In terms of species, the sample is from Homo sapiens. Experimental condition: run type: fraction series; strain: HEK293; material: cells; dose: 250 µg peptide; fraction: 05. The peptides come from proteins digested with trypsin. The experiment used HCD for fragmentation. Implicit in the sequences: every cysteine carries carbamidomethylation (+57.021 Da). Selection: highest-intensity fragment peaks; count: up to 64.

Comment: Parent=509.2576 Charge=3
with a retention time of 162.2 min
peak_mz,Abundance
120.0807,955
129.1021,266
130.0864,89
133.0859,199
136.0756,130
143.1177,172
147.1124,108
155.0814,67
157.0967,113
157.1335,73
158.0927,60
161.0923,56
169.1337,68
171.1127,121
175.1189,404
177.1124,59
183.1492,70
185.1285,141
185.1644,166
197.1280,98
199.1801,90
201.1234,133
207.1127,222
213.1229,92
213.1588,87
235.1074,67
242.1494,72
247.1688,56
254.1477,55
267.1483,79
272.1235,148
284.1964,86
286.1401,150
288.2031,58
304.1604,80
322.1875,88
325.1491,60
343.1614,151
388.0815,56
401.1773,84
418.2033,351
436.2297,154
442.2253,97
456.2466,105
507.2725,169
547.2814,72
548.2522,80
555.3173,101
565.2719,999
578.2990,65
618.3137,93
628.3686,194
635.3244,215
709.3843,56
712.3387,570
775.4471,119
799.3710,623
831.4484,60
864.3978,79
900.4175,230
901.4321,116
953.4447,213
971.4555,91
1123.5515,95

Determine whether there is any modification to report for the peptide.
Yes. Modification list: deamidation on N3.

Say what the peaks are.
120.0807  F immonium
129.1021  a2
143.1177  int(LG-CO)
157.0967  b2
157.1335  int(LA-CO)
158.0927  y1-NH3
171.1127  int(LG)
175.1189  y1
185.1285  int(LA)
207.1127  int(SF-CO)
235.1074  int(SF)
242.1494  int(GLA)
272.1235  b3
284.1964  int(LGL)
286.1401  int(GN(deam)L)
304.1604  y2
343.1614  int(GN(deam)LG)
401.1773  y3-NH3
418.2033  y3
442.2253  b5
555.3173  b6
565.2719  y4
709.3843  b8-H2O
712.3387  y5
799.3710  y6
900.4175  y7
953.4447  y8-H2O
971.4555  y8
1123.5515  y10-H2O

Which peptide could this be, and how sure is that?
#1 VGN(deam)LGLATSFFNER, 99%

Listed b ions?
b2, b3, b5 and b6.

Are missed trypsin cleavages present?
No missed sites.

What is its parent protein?
ATP-dependent RNA helicase DDX3X (DDX3X, O00571), residues 535 to 548.

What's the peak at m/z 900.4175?
The identity of the m/z 900.4175 peak is y7: the last 7 residues (TSFFNER), charge 1+.